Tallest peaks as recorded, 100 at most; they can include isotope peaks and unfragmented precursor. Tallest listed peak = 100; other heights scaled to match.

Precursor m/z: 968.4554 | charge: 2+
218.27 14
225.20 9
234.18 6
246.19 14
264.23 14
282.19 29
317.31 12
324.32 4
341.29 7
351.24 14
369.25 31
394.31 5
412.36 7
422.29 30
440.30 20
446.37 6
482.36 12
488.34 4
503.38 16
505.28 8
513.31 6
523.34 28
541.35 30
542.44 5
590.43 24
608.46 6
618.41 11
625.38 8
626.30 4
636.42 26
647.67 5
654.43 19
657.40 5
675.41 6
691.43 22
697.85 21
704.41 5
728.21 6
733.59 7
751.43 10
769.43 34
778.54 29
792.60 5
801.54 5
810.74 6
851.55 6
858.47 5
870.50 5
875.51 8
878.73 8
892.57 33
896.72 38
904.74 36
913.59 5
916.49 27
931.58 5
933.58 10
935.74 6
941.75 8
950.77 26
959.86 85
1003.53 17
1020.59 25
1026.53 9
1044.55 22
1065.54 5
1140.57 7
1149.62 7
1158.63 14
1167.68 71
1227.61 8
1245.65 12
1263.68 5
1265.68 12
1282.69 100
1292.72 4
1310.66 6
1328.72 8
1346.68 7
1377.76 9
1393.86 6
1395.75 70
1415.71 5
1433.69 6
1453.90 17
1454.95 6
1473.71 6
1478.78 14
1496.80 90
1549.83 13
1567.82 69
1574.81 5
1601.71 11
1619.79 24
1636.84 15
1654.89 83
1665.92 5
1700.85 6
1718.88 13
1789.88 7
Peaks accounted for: 218.27: y2 +AK, 317.31: y3 +V, 446.37: y4 +E, 503.38: y5 +G, 590.43: y6 +S, 691.43: y7 +T, 778.54: y8 +S, 892.57: y9 +N, 1020.59: y10 +Q, 1167.68: y11 +F, 1282.69: y12 +D, 1395.75: y13 +L, 1496.80: y14 +T, 1567.82: y15 +A, 1654.89: y16 +S, 896.72: y17++ +H, 282.19: b3 +GSH, 369.25: b4 +S, 440.30: b5 +A, 541.35: b6 +T, 654.43: b7 +L, 769.43: b8 +D, 916.49: b9 +F, 1044.55: b10 +Q, 1158.63: b11 +N, 1245.65: b12 +S, 1346.68: b13 +T, 1433.69: b14 +S, 1619.79: b16 +GE, 1718.88: b17 +V, 1789.88: b18 +A, 875.51: y9-NH3, 1003.53: y10-NH3, 1149.62: y11-H2O, 1265.68: y12-NH3, 1377.76: y13-H2O, 1478.78: y14-H2O, 1549.83: y15-H2O, 1636.84: y16-H2O, 264.23: b3-H2O, 351.24: b4-H2O, 422.29: b5-H2O, 523.34: b6-H2O, 636.42: b7-H2O, 751.43: b8-H2O, 1026.53: b10-H2O, 1140.57: b11-H2O, 1227.61: b12-H2O, 1328.72: b13-H2O, 1415.71: b14-H2O, 1473.71: b15-NH3, 1601.71: b16-H2O, 1700.85: b17-H2O, 341.29: a4, 412.36: a5, 513.31: a6, 959.86: p-H2O++, 542.44: b6 M+1
Matches:
* GSHSATLDFQNSTSGEVAK (0.99)
Chemical formula: C80H126N24O32; Monoisotopic mass: 1934.8970 Da; Share of listed intensity explained: 80%; Bond coverage: 17 of 18; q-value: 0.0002; Precursor neutral mass: 1934.896 Da

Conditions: Sample conditions: run type: fraction series; organism: Candidatus Nanohaloarchaeum antarcticus with Halorubrum lacusprofundi (enrichment co-culture); material: cells (whole cell protein extract); extract: SDS-PAGE gel slice, in-gel trypsin digest; fraction: gel slice 52-95 kDa. Cleavage enzyme: trypsin. Analysis was carried out on Orbitrap Fusion Lumos. Fragment masses are of low resolution, good to about 0.5 m/z.